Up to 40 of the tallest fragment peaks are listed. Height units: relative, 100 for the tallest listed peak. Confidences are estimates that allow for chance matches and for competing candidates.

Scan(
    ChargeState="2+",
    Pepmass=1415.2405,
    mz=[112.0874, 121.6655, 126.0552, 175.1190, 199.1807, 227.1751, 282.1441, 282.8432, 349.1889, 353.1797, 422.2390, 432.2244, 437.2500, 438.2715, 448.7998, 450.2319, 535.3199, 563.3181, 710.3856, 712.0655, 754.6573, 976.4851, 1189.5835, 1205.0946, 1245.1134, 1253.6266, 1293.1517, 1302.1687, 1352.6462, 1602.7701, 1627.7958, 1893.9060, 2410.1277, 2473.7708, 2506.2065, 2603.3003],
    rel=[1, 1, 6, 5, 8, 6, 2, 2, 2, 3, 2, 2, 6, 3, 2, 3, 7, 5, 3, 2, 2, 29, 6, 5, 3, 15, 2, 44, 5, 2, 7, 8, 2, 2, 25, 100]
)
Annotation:
  175.1190 y1
  437.2500 y3
  976.4851 y9
  1189.5835 y12
  1352.6462 y13
  1893.9060 y18
  1205.0946 y23 2+
  2506.2065 y24
  1253.6266 y24 2+
  2603.3003 y25
  1302.1687 y25 2+
  227.1751 b2
  1245.1134 y24-NH3 2+
  1293.1517 y25-H2O 2+
  199.1807 a2
  282.1441 int(PPS)
  353.1797 int(PPSA)
  450.2319 int(PPPSA)
  563.3181 int(PPPSAL)
  112.0874 immonium R-NH3
Likeliest peptide: LIPPPSALFGFSHLYGGVPGGQAEYVR
Confidence in the match: highly likely, 90%
Calculated monoisotopic mass: 2828.4650 Da
Precursor error: +0.5 ppm
Matched intensity: 86%
Backbone bonds with an ion: 9 of 26
Precursor neutral mass: 2828.466 Da

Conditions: Peptides were produced with trypsin as the protease. The experiment used Q Exactive as its mass spectrometer. Peaks come from MaxQuant's processed lists, in which most multiply charged fragments are given as 1+.